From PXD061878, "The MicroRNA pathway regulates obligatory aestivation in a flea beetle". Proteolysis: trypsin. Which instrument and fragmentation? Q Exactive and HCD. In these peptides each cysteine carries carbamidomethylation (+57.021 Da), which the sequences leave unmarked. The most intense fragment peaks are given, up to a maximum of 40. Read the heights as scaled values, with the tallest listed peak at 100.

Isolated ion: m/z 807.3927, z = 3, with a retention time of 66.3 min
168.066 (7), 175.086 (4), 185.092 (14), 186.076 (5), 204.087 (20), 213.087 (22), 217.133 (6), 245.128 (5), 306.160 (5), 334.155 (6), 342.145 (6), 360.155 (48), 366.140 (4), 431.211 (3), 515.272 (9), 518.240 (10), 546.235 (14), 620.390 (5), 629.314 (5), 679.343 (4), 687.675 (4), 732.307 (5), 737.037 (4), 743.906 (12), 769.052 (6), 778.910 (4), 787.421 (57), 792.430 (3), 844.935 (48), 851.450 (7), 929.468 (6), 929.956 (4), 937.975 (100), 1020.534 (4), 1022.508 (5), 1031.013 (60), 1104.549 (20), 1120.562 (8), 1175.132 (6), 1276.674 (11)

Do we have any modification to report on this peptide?
No, nothing to report.

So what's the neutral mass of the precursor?
Neutral mass: 2419.156 Da; formula: (m/z − 1.00728) × 3.

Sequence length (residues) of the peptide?
Residues: 20.

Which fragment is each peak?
{"y4": 515.27, "y5": 629.31, "y10": 1120.56, "y11": 1276.67, "y13(2+)": 743.91, "y14(2+)": 787.42, "y15(2+)": 844.94, "y16(2+)": 937.98, "y17(2+)": 1031.01, "y17(3+)": 687.68, "y18(2+)": 1104.55, "y19(3+)": 769.05, "b2": 213.09, "b3": 360.16, "b4": 546.24, "b5": 732.31, "y14-NH3(2+)": 778.91, "y16-NH3(2+)": 929.47, "y17-NH3(2+)": 1022.51, "b3-H2O": 342.15, "a2": 185.09, "a4": 518.24, "internal-PF-CO": 217.13, "internal-PF": 245.13, "internal-FW-CO": 306.16, "internal-FW": 334.16, "internal-PFW": 431.21}

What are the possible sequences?
1. DPFWWDSPLRPASVHNPWGR (near certain)